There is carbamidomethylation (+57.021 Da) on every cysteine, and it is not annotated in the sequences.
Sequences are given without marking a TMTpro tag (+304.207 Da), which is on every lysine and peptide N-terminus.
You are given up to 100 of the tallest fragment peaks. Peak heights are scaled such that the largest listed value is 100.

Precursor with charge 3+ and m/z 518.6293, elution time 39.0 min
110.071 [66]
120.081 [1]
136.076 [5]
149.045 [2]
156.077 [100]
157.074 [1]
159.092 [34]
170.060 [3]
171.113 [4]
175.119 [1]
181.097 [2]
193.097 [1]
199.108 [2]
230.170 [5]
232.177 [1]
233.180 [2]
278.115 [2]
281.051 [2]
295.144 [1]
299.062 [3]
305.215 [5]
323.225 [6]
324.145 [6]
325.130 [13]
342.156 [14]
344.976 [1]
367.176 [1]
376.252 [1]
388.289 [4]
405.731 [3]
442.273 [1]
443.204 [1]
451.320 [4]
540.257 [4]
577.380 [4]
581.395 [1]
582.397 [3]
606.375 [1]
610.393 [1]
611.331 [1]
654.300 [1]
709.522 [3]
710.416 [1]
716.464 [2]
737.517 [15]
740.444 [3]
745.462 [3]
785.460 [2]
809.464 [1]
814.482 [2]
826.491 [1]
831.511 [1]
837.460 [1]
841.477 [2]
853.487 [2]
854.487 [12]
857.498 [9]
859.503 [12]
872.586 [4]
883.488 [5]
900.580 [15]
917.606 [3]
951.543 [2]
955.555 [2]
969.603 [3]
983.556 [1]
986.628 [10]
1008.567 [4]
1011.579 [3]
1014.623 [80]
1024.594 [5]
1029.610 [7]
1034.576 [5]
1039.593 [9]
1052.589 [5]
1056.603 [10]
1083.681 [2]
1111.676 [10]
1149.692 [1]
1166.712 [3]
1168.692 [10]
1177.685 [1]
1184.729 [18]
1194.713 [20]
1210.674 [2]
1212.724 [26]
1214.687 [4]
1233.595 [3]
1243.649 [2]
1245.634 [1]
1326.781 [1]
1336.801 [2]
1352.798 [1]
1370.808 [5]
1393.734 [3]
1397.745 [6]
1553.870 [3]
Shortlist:
#1 KYNPTWH - 99%
Calculated monoisotopic mass: 1552.8647 Da; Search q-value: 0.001; Measured neutral mass: 1552.866 Da; Order taken from the database: none
Peaks accounted for: 110.071 = H immonium, 136.076 = Y immonium, 156.077 = y1, 159.092 = W immonium, 171.113 = int(PT-CO), 181.097 = int(PT-H2O), 199.108 = int(PT), 278.115 = int(YN), 305.215 = cleaved tag, 324.145 = y2-H2O, 342.156 = y2, 443.204 = y3, 540.257 = y4, 654.300 = y5, 709.522 = a1, 737.517 = b1, 872.586 = a2, 900.580 = b2, 986.628 = a3, 1014.623 = b3, 1083.681 = a4, 1111.676 = b4, 1184.729 = a5, 1194.713 = b5-H2O, 1212.724 = b5, 1553.870 = parent

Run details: Origin (species): Rattus norvegicus. Peptides were generated by digestion with trypsin. MS/MS acquired on Q Exactive HF.